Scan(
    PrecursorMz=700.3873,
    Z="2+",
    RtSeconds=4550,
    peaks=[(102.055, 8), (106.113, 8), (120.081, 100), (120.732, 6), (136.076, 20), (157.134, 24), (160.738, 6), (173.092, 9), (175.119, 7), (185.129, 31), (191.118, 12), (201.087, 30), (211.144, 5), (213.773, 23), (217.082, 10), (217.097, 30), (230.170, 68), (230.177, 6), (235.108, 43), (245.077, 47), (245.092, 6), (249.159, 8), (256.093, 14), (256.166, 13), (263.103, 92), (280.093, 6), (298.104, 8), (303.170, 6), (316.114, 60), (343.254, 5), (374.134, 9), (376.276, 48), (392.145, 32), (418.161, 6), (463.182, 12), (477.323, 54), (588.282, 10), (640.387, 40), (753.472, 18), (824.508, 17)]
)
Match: FDEAIALYTK[TMT6plex]
Certainty: 99%
Mass error: +0.2 ppm
Explained intensity: 84%
Bonds covered: 8 of 9
Order taken from the database: F1-D2
Peak annotations:
| m/z | ion |
|---|---|
| 102.055 | imm. E |
| 120.081 | imm. F |
| 136.076 | imm. Y |
| 157.134 | AI-CO internal |
| 173.092 | EA-CO internal |
| 185.129 | AI internal |
| 201.087 | EA internal |
| 217.082 | DE-CO internal |
| 230.170 | whole tag |
| 235.108 | a2 |
| 245.077 | DE internal |
| 245.092 | b2-H2O |
| 256.166 | AIA internal |
| 263.103 | b2 |
| 298.104 | DEA-H2O internal |
| 316.114 | DEA internal |
| 374.134 | b3-H2O |
| 376.276 | y1 |
| 392.145 | b3 |
| 463.182 | b4 |
| 477.323 | y2 |
| 640.387 | y3 |
| 753.472 | y4 |
| 824.508 | y5 |

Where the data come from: Organism of origin: Drosophila melanogaster. The sample: material: whole embryos; time: 3-5 h after egg laying (post-MZT); extract: iPOND streptavidin pull-down of EdU-labelled nascent chromatin; multiplexed conditions: EdU pulse and thymidine chase replicates. The protease here was trypsin. Fragmentation used: HCD.